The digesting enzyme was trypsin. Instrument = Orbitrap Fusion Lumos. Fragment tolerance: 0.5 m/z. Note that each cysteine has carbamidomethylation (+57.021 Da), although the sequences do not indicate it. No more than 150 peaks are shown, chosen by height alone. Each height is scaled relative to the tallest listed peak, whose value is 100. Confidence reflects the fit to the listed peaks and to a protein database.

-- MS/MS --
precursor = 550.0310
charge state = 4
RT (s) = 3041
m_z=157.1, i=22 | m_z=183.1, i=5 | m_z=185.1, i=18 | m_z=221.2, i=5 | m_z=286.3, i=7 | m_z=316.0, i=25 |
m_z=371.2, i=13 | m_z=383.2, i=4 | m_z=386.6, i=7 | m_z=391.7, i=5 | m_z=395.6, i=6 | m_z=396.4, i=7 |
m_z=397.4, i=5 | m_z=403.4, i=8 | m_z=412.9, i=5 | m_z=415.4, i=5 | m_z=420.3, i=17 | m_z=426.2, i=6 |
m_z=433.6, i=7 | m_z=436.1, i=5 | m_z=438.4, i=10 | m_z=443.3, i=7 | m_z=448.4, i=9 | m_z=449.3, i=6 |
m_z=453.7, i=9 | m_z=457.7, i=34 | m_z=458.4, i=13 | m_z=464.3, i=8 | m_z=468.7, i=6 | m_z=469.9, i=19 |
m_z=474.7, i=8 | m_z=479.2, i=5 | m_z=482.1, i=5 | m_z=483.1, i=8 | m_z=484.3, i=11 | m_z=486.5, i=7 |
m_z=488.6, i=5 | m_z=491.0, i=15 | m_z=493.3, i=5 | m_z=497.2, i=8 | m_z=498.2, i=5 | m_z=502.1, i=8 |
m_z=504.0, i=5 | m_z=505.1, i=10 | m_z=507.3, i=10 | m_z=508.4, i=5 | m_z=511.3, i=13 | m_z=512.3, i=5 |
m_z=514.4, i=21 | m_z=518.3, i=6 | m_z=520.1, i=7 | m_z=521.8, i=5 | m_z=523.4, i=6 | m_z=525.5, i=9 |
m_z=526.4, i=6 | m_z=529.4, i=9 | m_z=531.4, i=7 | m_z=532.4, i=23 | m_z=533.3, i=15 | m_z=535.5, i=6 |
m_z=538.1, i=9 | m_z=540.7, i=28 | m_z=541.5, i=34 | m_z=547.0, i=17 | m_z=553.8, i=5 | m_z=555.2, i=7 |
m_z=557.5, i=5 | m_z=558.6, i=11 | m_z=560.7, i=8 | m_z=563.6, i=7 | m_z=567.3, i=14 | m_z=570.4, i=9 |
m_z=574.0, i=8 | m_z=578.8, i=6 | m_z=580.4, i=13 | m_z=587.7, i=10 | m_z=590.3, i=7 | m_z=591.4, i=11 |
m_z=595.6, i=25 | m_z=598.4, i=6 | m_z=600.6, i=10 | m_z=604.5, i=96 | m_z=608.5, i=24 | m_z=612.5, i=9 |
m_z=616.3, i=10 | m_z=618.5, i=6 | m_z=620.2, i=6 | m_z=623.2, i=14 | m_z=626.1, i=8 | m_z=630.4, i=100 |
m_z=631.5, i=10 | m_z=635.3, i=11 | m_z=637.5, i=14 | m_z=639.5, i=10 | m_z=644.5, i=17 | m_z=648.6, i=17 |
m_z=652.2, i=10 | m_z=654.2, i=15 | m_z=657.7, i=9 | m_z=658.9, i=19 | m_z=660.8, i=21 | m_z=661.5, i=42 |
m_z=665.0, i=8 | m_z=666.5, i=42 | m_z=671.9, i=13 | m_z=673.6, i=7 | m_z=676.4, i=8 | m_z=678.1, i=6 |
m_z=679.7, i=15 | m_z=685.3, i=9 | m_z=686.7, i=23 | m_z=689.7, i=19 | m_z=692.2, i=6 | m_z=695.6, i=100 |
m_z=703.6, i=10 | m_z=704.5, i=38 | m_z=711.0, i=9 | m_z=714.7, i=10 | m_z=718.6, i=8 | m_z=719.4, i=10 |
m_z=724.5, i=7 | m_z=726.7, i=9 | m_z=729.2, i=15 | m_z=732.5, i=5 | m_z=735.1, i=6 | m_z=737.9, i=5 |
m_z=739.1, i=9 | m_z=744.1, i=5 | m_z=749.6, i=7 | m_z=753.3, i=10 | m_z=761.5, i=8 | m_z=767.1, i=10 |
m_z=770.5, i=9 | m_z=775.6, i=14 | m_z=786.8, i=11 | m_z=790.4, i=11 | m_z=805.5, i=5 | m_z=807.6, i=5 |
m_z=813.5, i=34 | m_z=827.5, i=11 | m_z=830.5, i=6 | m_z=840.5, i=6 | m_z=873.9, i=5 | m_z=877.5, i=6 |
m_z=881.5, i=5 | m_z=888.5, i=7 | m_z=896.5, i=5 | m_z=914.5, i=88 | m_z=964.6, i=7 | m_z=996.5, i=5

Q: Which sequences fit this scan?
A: QRLIQGMHQDLSCPICLK (confident)

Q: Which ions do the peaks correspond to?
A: 420.3 is y3, 457.7 is y11(3+), 511.3 is b4, 512.3 is b4 iso1, 547.0 is b9(2+), 604.5 is b10(2+), 630.4 is y5, 631.5 is y5 iso1, 639.5 is b5, 660.8 is b11(2+), 695.6 is b12-H2O(2+), 704.5 is b12(2+), 790.4 is y6, 827.5 is b7, 877.5 is y7, 964.6 is b8

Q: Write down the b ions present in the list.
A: b4, b5, b7, b8, b9, b10, b11 and b12.

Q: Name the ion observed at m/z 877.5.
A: That's y7 at m/z 877.5, in other words the last 7 residues (SCPICLK), charge 1+.